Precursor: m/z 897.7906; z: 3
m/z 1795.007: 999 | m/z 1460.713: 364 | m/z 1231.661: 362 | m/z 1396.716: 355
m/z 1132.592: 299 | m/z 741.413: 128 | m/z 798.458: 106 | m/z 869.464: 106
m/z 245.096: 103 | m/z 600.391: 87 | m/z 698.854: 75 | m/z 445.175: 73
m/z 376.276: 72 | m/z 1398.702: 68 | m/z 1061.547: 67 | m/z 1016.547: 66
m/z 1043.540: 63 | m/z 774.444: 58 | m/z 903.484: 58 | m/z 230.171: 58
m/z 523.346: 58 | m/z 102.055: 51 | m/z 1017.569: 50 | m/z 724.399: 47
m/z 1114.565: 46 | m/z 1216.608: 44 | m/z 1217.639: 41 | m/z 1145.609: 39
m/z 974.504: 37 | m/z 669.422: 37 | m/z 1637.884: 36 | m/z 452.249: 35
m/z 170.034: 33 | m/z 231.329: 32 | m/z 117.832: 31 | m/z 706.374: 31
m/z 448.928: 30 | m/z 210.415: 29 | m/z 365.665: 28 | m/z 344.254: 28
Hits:
1) [TMT6plex]-GILSC[Propionamide]EASAVPM[Oxidation]AEFQW[Dioxidation]FK[TMT6plex] (confidence 0.80)
2) [TMT6plex]-GILSC[Propionamide]EASAVP[Oxidation]MAEFQW[Dioxidation]FK[TMT6plex] (confidence 0.10)
The fragments leave the site open.
Source protein: Opioid binding protein/cell adhesion molecule-like (Opcml, G5E8G3)
Location: 240-258
Species: Mus musculus
Observed mass: 2690.350 Da
Peak labels (best match):
mz,ion
376.276,y1 +K[TMT6plex]
523.346,y2 +F
741.413,y3 +W[Dioxidation]
869.464,y4 +Q
1016.547,y5 +F
1216.608,y7 +AE
1460.713,y9 +PM[Oxidation]
600.391,b4
774.444,b5 +C[Propionamide]
903.484,b6 +E
974.504,b7 +A
1061.547,b8 +S
1132.592,b9 +A
1231.661,b10 +V
724.399,y3-NH3
1396.716,y9-CH4SO
1043.540,b8-H2O
1114.565,b9-H2O
245.096,int. PM[Oxidation]
445.175,int. PM[Oxidation]AE
102.055,E immonium
230.171,whole tag

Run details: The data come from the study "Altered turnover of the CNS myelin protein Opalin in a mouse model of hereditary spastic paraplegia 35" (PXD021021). The biological material was derived from Mus musculus. The study asks how loss of fatty acid 2-hydroxylase (FA2H), the cause of spastic paraplegia 35, changes the protein make-up of central nervous system myelin. Brain myelin from wild-type and FA2H knockout mice aged 6, 13 and 17 months was compared by TMT-labelled quantitative proteomics. Sample conditions: material: brain myelin; mixed conditions: wild type and FA2H knockout at 6, 13 and 17 months. Digestion enzyme: trypsin. The instrument used was LTQ Orbitrap Velos. Fragment m/z values are singly charged equivalents where a charge could be assigned, and as recorded otherwise.